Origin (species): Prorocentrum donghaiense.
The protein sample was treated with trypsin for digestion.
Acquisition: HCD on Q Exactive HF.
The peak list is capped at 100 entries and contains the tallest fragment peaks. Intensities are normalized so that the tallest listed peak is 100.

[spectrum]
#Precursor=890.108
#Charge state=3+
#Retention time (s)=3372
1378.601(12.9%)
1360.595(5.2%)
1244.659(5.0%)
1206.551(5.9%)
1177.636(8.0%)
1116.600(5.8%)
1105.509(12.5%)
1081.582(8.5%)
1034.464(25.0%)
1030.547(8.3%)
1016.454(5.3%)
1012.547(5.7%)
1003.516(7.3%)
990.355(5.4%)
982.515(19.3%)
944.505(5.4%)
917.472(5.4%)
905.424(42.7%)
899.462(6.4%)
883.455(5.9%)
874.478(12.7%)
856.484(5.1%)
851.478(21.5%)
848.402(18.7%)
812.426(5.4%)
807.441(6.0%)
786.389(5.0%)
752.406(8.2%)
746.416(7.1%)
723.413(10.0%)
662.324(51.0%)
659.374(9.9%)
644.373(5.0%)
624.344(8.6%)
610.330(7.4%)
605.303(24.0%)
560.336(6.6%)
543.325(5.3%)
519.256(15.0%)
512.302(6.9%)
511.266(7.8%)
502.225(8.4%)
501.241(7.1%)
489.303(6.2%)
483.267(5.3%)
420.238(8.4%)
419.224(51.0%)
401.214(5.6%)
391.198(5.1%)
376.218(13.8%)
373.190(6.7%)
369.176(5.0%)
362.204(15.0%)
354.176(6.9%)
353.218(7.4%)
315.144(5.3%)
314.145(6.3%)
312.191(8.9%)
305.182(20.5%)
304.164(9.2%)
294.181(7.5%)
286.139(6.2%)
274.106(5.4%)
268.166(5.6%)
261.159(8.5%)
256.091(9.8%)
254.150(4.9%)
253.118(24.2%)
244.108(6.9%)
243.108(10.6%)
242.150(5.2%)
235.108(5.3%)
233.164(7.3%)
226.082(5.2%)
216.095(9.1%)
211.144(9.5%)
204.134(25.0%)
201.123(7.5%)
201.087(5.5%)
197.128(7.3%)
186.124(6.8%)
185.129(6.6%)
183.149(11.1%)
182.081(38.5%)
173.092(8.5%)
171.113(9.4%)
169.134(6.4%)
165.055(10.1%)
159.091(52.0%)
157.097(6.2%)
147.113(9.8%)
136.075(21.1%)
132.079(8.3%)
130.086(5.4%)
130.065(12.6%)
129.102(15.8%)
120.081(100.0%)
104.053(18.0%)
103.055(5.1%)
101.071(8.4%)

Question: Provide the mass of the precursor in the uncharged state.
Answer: 2667.302 Da, the result of (m/z minus 1.00728) times 3.

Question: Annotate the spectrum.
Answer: 147.113 y(1) +K | 204.134 y(2) +G | 305.182 y(3) +T | 362.204 y(4) +G | 419.224 y(5) +G | 605.303 y(6) +W | 662.324 y(7) +G | 848.402 y(8) +W | 905.424 y(9) +G | 1034.464 y(10) +E | 1105.509 y(11) +A | 1206.551 y(12) +T | 1378.601 y(14) +GD | 157.097 b(2) +VG | 304.164 b(3) +F | 391.198 b(4) +S | 519.256 b(5) +Q | 917.472 b(9) | 1030.547 b(10) +L | 1177.636 b(11) +F | 130.086 y(1)-NH3 | 186.124 y(2)-H2O | 173.092 y(4)-NH3^2 | 401.214 y(5)-H2O | 1016.454 y(10)-H2O | 1360.595 y(14)-H2O | 373.190 b(4)-H2O | 501.241 b(5)-H2O | 502.225 b(5)-NH3 | 812.426 b(8)-H2O | 899.462 b(9)-H2O | 1012.547 b(10)-H2O | 129.102 a(2) | 171.113 internal-LG | 183.149 internal-PL-CO | 201.087 internal-AE | 201.123 internal-SL | 211.144 internal-PL | 233.164 internal-LF-CO | 235.108 internal-FS | 244.108 internal-GW | 256.091 internal-GDT-H2O | 261.159 internal-LF | 274.106 internal-GDT | 286.139 internal-LGD | 294.181 internal-PLT-H2O | 312.191 internal-PLT | 659.374 internal-PLTSLF | 101.071 imm(Q) | 120.081 imm(F) | 159.091 imm(W)

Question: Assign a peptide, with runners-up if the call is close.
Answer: VGFSQPLTSLFLGDTAEGWGWGGTGK
Probability correct: 0.99
Other contenders: nothing close